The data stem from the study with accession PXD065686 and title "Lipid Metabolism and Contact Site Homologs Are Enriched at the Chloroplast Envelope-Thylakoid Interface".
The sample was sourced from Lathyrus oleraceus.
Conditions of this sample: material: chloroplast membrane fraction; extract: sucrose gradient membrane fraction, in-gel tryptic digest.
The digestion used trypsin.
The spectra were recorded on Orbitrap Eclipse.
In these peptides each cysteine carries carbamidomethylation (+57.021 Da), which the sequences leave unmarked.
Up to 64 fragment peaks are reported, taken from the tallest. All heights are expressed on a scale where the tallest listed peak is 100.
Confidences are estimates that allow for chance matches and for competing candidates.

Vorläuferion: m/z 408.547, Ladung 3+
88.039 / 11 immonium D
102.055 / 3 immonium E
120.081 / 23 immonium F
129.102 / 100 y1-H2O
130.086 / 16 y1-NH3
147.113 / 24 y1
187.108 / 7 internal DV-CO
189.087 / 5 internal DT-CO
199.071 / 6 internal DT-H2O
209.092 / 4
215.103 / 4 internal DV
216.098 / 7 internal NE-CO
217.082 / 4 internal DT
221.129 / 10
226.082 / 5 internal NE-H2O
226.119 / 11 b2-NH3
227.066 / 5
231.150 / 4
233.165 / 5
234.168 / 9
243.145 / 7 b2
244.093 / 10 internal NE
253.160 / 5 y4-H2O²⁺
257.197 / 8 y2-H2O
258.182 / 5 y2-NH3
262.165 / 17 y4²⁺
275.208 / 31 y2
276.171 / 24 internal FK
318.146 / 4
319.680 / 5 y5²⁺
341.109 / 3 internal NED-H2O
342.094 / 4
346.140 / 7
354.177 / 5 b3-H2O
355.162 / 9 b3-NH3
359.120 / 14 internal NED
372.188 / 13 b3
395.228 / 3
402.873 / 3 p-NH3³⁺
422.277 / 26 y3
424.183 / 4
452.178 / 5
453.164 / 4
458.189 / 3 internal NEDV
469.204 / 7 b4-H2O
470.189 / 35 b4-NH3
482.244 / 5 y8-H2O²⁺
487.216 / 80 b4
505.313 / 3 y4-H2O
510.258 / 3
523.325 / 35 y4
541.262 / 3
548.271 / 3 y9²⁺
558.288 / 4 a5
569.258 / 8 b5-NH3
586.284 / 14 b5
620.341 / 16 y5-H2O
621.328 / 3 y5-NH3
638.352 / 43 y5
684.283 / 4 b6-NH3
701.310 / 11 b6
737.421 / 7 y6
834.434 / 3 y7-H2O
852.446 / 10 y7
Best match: KNEDVDTFKK
Est. probability: 99%
Mods: none
Explained intensity: 90%
Bond coverage: 9 of 9
Protein: Uncharacterized protein (KIW84_042323, A0A9D4XFB2)
Location: 216-225
Neutral mass: 1222.619 Da
Order not fixed by the main ion series: none